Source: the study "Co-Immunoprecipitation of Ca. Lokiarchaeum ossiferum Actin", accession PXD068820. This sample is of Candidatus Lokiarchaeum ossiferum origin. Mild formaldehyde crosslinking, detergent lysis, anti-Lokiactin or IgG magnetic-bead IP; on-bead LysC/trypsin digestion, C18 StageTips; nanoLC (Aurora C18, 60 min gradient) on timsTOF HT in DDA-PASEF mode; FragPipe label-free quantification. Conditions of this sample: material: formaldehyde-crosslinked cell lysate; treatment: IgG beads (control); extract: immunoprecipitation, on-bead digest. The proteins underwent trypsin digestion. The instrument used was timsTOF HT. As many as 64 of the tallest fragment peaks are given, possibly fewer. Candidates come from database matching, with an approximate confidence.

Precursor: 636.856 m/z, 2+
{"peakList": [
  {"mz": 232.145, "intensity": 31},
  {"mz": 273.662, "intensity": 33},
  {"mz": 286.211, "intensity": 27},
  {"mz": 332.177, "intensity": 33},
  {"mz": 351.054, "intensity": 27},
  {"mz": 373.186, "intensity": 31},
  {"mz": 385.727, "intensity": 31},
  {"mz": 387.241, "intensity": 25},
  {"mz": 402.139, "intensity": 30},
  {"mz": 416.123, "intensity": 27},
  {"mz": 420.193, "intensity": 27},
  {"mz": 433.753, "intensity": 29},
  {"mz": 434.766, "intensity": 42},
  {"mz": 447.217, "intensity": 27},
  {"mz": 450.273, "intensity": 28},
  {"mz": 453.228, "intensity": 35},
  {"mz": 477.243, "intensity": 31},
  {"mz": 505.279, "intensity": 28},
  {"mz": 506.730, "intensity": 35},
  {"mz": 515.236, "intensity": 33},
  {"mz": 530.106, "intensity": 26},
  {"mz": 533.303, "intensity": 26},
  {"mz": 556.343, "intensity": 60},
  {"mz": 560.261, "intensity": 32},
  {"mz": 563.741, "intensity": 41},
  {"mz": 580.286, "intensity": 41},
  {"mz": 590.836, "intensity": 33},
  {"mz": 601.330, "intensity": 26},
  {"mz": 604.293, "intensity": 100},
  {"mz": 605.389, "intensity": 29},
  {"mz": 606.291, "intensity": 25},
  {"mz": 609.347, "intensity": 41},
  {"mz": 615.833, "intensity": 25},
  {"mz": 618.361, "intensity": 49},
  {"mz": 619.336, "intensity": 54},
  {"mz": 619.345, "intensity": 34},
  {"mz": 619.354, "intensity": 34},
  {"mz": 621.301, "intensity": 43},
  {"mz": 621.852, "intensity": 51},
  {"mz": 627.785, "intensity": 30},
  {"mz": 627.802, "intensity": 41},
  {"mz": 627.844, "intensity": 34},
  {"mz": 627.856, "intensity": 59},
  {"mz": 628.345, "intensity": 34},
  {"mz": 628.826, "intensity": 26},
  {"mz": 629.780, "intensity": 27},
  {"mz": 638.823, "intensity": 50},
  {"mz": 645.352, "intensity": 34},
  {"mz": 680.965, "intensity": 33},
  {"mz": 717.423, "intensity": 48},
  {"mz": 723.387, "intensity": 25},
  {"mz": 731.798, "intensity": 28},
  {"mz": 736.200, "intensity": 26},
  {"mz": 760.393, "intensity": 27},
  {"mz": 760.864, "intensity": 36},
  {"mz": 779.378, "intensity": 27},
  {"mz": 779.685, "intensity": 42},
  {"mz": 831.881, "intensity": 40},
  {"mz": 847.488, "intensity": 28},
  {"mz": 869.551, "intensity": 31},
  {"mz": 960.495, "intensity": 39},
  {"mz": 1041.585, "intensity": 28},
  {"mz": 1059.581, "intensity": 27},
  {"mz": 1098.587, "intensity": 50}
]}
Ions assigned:
y5	505.279
y6	618.361
y7	717.423
y9	960.495
y10	1059.581
b10	1041.585
b11	1098.587
y6-NH3	601.330
prec-H2O++	627.844
prec-NH3++	628.345
Interpretation: GRVNEVLSSVGR
P(correct): 99%
Modified residues: none; Formula: C52H93N19O18; Monoisotopic mass: 1271.6946 Da; Backbone bonds with an ion: 7 of 11; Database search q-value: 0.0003; Protein match: H(2):CoB-CoM heterodisulfide,ferredoxin reductase subunit B (NEF87_002031, A0ABY6HQG5); Order taken from the database: G1-R2, N4-E5, S8-V10